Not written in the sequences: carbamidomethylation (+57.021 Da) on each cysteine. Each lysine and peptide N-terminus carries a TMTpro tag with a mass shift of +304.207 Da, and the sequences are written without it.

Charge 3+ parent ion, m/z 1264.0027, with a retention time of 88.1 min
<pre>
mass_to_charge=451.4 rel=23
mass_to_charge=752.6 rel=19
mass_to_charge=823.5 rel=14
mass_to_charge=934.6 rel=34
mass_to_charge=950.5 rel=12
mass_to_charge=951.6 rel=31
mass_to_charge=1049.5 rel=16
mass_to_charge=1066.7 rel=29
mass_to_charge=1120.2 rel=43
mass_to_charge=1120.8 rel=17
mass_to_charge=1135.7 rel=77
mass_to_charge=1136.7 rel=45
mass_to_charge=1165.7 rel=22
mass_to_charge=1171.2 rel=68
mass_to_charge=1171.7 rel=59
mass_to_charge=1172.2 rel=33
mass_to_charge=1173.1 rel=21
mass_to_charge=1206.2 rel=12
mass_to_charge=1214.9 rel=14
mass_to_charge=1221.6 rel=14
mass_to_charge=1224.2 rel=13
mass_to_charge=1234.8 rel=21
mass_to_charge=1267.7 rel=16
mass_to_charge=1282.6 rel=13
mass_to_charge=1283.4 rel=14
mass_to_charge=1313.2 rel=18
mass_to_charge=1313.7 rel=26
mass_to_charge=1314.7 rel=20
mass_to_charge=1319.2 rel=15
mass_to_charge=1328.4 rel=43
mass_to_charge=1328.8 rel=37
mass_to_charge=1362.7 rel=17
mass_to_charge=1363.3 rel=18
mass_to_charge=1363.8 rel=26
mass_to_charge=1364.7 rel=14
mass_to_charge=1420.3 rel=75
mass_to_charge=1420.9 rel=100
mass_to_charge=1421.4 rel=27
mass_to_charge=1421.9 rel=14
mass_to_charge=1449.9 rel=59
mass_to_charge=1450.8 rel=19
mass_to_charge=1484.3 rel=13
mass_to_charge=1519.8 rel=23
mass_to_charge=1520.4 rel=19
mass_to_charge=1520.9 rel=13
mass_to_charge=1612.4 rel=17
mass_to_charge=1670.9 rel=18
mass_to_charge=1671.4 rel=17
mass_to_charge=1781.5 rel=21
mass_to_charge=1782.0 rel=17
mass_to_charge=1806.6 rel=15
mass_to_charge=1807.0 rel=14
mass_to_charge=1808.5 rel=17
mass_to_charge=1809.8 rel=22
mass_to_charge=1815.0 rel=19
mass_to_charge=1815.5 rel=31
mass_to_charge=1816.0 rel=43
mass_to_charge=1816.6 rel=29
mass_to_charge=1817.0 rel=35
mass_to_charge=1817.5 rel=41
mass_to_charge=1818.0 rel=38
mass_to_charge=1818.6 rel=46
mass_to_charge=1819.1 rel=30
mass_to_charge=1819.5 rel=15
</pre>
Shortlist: {"WERPFDVEATKEEDFHVDQATTVK": 0.90}
Modifications: only the fixed ones | Chemical formula: C152[13C]21H264N36[15N]6O52 | Monoisotopic mass: 3788.9831 Da | Explained intensity: 40% | Order taken from the database: W1-D6, A9-D14, F15-H16, T21-V23
Peaks accounted for: 451.4 -> y1, 752.6 -> y4, 823.5 -> y5, 934.6 -> y6-NH3, 951.6 -> y6, 1049.5 -> b12(2+) or y7-NH3, 1066.7 -> y7, 1135.7 -> b6, 1136.7 -> b6 iso1, 1165.7 -> y8, 1171.2 -> b14(2+), 1234.8 -> b7, 1313.2 -> b16(2+), 1328.4 -> y18(2+), 1362.7 -> b17(2+), 1363.8 -> b8, 1364.7 -> b8 iso1, 1420.3 -> b18(2+), 1449.9 -> y10, 1450.8 -> y10 iso1, 1484.3 -> b19(2+), 1519.8 -> b20(2+)

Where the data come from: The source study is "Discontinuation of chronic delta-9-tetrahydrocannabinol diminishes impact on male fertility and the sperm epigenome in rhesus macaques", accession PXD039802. Material from Macaca mulatta was analysed. Recorded for this sample: run type: fraction series; material: seminal fluid; mixed conditions: pre-THC, moderate THC, heavy THC and post-discontinuation samples plus pooled reference. Protease: trypsin. Instrument: Orbitrap Fusion. Fragments were measured at unit resolution, so match them within 0.5 m/z.